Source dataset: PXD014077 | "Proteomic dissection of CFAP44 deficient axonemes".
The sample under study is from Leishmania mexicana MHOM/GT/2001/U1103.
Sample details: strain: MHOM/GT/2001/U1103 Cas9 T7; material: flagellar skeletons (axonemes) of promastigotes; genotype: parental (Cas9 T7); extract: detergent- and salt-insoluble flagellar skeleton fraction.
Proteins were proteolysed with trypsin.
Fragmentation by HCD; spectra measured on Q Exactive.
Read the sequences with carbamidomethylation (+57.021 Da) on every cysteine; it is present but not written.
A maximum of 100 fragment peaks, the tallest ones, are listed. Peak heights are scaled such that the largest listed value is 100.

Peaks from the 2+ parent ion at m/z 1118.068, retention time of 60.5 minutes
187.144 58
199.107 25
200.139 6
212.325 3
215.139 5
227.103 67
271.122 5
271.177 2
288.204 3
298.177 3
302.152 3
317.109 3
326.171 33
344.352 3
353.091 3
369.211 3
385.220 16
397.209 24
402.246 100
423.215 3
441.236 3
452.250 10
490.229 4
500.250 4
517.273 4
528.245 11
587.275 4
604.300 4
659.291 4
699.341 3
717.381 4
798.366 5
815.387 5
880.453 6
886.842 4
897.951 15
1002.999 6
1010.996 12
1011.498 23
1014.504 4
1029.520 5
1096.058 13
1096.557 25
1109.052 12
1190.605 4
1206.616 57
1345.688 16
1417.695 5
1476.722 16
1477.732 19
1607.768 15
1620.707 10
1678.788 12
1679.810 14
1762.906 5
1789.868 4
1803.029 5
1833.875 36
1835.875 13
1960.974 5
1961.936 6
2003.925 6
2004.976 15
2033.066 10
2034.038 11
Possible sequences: {"TIPEVAMMRPTQYLSDNIR": 0.99}
Molecular formula: C96H159N27O30S2
Explained intensity: 74%
Bond coverage: 9 of 18
From protein: Calpain catalytic domain-containing protein (LmxM_30_0440_1, E8NHG6)
Residues: 236-254
Taxon: Leishmania mexicana
Observed mass: 2234.121 Da
Ions assigned: a2 = 187.144, internal PT = 199.107, b2 = 215.139, internal PE = 227.103, y2-17 = 271.177, y2 = 288.204, internal VAM = 302.152, internal SDN = 317.109, internal PEV = 326.171, y3-17 = 385.220, internal PEVA = 397.209, y3 = 402.246, b4 = 441.236, internal AMMR = 490.229, y4-17 = 500.250, y4 = 517.273, internal PEVAM = 528.245, y5-17 = 587.275, y5 = 604.300, internal PEVAMM = 659.291, y6 = 717.381, y7 = 880.453, y15^2+ = 897.951, y17^2+ = 1010.996, b9-18 = 1011.498, b9 = 1029.520, precursor-18^2+ = 1109.052, y10 = 1206.616, y11-17 = 1345.688, y12-17 = 1476.722, y12-17 M+1 = 1477.732, y13-17 = 1607.768, y14-17 = 1678.788, b16 = 1833.875